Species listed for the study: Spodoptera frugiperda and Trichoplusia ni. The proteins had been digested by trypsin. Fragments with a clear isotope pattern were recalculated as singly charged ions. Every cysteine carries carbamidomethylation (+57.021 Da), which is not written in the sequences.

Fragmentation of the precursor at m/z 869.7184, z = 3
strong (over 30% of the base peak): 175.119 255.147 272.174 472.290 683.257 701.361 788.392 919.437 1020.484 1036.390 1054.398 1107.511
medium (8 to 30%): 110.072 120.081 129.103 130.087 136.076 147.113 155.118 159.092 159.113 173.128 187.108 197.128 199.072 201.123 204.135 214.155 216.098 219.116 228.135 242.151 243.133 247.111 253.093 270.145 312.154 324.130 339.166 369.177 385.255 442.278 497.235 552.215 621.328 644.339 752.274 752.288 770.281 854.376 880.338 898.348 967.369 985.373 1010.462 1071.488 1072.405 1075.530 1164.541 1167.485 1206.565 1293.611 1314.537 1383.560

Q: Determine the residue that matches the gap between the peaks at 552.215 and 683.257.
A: Measured gap 131.042 versus residue mass 131.040: a match to methionine (M).

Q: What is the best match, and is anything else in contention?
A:
1. DHANNMSQSSLESVSTMSGGDSLPR - 0.99

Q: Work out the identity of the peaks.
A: imm H 110.072, int SV-CO 159.113, int SL-CO 173.128, y1 175.119, int SV 187.108, int SL 201.123, int SQ 216.098, y4-NH3++ 228.135, int LE 243.133, b2 253.093, y2-NH3 255.147, y2 272.174, b3 324.130, y3 385.255, y4 472.290, b5 552.215, y6 644.339, b6 683.257, y7 701.361, b7-H2O 752.274, b7 770.281, y8 788.392, b8-H2O 880.338, b8 898.348, y9 919.437, b9-H2O 967.369, b9 985.373, y10 1020.484, b10-H2O 1054.398, b10 1072.405, y11 1107.511, b11-H2O 1167.485, y12 1206.565, y13 1293.611, b12 1314.537, b13-H2O 1383.560

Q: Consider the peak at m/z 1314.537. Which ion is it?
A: m/z 1314.537 is labelled b12, which refers to the first 12 residues (DHANNMSQSSLE), charge 1+.